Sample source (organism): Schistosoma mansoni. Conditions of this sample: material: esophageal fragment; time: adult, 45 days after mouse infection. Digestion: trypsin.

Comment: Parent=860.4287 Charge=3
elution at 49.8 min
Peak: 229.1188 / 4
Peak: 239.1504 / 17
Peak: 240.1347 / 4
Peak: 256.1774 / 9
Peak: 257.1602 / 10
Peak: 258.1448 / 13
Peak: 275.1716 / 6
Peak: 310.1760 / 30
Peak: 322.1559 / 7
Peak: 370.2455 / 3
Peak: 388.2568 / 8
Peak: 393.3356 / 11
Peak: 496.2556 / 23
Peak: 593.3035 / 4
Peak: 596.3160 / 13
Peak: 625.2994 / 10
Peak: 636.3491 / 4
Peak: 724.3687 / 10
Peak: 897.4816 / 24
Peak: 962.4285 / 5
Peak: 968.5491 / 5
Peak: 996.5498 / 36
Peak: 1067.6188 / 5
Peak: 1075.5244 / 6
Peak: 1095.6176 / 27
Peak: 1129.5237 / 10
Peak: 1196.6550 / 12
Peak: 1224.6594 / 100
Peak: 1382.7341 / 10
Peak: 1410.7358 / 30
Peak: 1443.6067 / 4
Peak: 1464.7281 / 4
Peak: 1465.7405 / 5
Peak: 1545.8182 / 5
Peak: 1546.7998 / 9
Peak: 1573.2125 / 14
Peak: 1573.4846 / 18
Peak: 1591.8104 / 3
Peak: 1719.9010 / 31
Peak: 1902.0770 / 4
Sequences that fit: {"KIQHEIEDAEERADQAEQALQK": "60%"}
Annotated peaks: 275.1716 [y2] | 388.2568 [y3] | 370.2455 [b3] | 636.3491 [b5] | 257.1602 [y2-H2O] | 258.1448 [y2-NH3] | 897.4816 [y8-H2O]
Further peaks fit a co-eluting peptide: VRPAGDSTLVVEWYK (2+, m/z 860.46): 256.1774 [b2] | 310.1760 [y2] | 496.2556 [y3] | 596.3160 [b6] | 625.2994 [y4] | 724.3687 [y5] | 996.5498 [b10] | 1095.6176 [b11] | 1224.6594 [b12] | 1410.7358 [b13] | 1464.7281 [y13]